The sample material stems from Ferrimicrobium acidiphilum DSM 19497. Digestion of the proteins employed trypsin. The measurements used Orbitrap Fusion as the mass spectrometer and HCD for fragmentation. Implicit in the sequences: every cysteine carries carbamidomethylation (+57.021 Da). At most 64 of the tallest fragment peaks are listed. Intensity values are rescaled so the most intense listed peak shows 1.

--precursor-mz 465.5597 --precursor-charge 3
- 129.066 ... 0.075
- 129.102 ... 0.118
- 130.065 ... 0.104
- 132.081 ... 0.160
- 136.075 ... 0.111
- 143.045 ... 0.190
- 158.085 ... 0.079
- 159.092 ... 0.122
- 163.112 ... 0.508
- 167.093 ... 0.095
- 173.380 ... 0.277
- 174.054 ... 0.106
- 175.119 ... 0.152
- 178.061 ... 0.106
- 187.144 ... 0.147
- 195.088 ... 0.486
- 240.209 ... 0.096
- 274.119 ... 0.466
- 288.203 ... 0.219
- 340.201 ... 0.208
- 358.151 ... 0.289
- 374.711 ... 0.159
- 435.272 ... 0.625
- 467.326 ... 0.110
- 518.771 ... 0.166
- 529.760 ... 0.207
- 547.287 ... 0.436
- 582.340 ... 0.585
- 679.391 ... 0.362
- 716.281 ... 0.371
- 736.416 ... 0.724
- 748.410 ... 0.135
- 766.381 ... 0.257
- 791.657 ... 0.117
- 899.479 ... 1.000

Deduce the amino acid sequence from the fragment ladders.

In neutral form, the 3+ precursor at m/z 465.5597 has a mass of 1393.657 Da.

For the y series, read from the C-terminus and start from water plus a proton (19.018):
y1 175.119: +156.101 = R
y2 288.203: +113.084 = L/I
y3 435.272: +147.069 = F
y4 582.340: +147.068 = F
y5 679.391: +97.051 = P
y6 736.416: +57.025 = G
y7 899.479: +163.063 = Y
Remainder from the last y ion to MH+: 495.19 = residues not identified by this step

From these steps alone: [495.19 Da]YGPFFLR. L = Leu or Ile.

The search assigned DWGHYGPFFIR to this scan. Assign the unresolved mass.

Gap 495.19 -> DWGH (495.187)
Total: 1393.657 Da calculated, 1393.657 Da from the precursor.

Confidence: 99%
Ion assignments:
136.08 → imm. Y
159.09 → imm. W
167.09 → internal-GH-CO
175.12 → y(1)
195.09 → internal-GH
274.12 → a(2)
288.20 → y(2)
340.20 → y(5)^2
358.15 → internal-GHY
435.27 → y(3)
518.77 → y(8)^2
547.29 → y(9)^2
582.34 → y(4)
679.39 → y(5)
716.28 → b(6)
736.42 → y(6)
899.48 → y(7)